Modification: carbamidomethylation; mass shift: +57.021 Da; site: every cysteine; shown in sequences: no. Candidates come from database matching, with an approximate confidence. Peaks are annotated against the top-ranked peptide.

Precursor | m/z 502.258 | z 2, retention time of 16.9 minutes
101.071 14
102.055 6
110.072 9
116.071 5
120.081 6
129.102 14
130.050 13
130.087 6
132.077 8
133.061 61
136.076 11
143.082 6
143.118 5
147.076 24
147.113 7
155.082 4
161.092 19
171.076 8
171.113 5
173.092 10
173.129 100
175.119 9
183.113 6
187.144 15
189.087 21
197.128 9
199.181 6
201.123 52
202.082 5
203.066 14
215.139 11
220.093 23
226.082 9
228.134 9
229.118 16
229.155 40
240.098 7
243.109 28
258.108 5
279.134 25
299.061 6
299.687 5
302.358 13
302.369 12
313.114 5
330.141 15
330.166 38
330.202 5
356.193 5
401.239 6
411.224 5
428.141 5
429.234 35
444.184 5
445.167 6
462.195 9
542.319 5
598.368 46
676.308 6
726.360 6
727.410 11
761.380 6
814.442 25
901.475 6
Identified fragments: 101.071 = Imm-Q | 102.055 = Imm-E | 133.061 = y1 | 173.129 = a2 | 183.113 = b2-H2O | 201.123 = b2 | 202.082 = y2-H2O | 203.066 = y2-NH3 | 220.093 = y2 | 228.134 = internal IN | 229.118 = internal VE | 243.109 = internal NQ | 330.141 = y3-H2O | 330.166 = b3 | 356.193 = internal INQ | 401.239 = a4 | 411.224 = b4-H2O | 429.234 = b4 | 444.184 = y4-H2O | 445.167 = y4-NH3 | 462.195 = y4 | 542.319 = b5
Rank 1: TVEVINQSN - 99%
PTMs: none
Elemental formula: C41H70N12O17
Calculated mass: 1002.4982 Da
Bonds covered: 6 of 8
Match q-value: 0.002
Specificity: one end was not made by the enzyme

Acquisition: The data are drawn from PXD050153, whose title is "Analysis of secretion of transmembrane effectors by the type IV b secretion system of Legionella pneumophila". Source species: Legionella pneumophila. For digestion, trypsin was used. Acquisition details: instrument Q Exactive, fragmentation HCD.